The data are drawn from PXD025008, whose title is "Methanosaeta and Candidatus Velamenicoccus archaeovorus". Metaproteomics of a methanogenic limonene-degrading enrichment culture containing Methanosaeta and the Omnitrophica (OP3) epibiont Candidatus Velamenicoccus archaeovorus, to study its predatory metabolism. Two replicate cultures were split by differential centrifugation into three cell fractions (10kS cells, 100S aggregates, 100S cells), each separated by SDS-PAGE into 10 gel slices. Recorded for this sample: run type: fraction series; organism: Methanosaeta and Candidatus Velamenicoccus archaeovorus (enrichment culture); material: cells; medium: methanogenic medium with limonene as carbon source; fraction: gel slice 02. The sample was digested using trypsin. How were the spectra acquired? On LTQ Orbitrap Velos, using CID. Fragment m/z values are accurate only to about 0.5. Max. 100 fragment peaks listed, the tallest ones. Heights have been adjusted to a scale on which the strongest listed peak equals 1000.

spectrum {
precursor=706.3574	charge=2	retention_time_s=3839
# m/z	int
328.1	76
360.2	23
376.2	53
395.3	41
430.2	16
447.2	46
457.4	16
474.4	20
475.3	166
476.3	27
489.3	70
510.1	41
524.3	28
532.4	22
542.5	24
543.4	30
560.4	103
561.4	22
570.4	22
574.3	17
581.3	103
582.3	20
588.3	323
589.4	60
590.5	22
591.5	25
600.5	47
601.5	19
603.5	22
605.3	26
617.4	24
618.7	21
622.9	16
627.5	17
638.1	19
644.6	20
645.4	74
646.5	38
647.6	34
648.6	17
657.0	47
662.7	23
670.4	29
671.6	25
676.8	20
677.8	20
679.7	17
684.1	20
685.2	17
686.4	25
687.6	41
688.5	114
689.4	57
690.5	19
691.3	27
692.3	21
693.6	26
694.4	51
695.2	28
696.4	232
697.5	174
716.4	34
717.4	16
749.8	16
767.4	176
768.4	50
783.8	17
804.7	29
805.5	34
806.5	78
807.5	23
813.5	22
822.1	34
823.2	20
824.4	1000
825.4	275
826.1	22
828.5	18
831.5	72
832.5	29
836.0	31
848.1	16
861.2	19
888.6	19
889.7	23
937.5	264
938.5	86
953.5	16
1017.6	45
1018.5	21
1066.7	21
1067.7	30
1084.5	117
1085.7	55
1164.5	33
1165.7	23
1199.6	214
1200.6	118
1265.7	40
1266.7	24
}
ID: VLDFLGADGEFTK [0.99]
Calculated mass: 1410.7031 Da; Matched intensity: 71%; Bond coverage: 10 of 12; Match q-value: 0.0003; Residues whose order the peaks leave open: V1-L2, F11-T12
Fragment annotation: y8 (824.4); b5 (588.3); y8 isotope (825.4); y9 (937.5); y6 (696.4); y11 (1199.6); y7 (767.4); b4 (475.3); y11 isotope (1200.6); y10 (1084.5); a7 (688.5); y5 (581.3); a5 (560.4); y9 isotope (938.5); y8-H2O (806.5); b3 (328.1); b6 (645.4); b8 (831.5); b5 isotope (589.4); y10 isotope (1085.7); y7 isotope (768.4); a4 (447.2); b10 (1017.6); y3 (395.3); b12 (1265.7); b6 isotope (646.5); b7 (716.4); b8 isotope (832.5); y4 (524.3); b4 isotope (476.3); a6 (617.4); b12 isotope (1266.7); y8-H2O isotope (807.5); b8-H2O (813.5); b5-H2O (570.4); b10 isotope (1018.5); y5 isotope (582.3); b7 isotope (717.4)